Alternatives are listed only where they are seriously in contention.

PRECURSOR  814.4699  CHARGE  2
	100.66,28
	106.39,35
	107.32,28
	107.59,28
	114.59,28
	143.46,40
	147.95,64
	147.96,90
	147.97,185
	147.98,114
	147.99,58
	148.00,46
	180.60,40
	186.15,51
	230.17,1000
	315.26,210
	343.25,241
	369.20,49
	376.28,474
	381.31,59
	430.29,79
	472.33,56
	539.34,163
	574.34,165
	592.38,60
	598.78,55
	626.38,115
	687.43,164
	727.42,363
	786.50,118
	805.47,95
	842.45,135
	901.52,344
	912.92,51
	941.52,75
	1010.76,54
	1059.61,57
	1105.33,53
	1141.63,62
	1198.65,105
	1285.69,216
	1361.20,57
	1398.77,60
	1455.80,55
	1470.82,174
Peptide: (tmt)-ISGSLVDTSYK(tmt) [secure, 99%]
Formula: C67[13C]8H124N14[15N]2O23; Monoisotopic mass: 1626.9234 Da; Error: +1.1 ppm; Share of listed intensity explained: 71%; Bond coverage: 10 of 10; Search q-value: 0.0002; Precursor neutral mass: 1626.925 Da; Order taken from the database: none
Peak labels: 376.28 -> y1, 539.34 -> y2, 626.38 -> y3, 727.42 -> y4, 842.45 -> y5, 941.52 -> y6, 1141.63 -> y8, 1198.65 -> y9, 1285.69 -> y10, 343.25 -> b1, 430.29 -> b2, 574.34 -> b4, 687.43 -> b5, 786.50 -> b6, 901.52 -> b7, 315.26 -> a1, 805.47 -> prec-H2O++, 230.17 -> cleaved tag

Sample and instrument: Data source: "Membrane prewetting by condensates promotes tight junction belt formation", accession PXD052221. The material is from Canis lupus familiaris. Experimental condition: strain: MDCK-II. Proteolytic enzyme: trypsin. Source instrument: Orbitrap Fusion Lumos.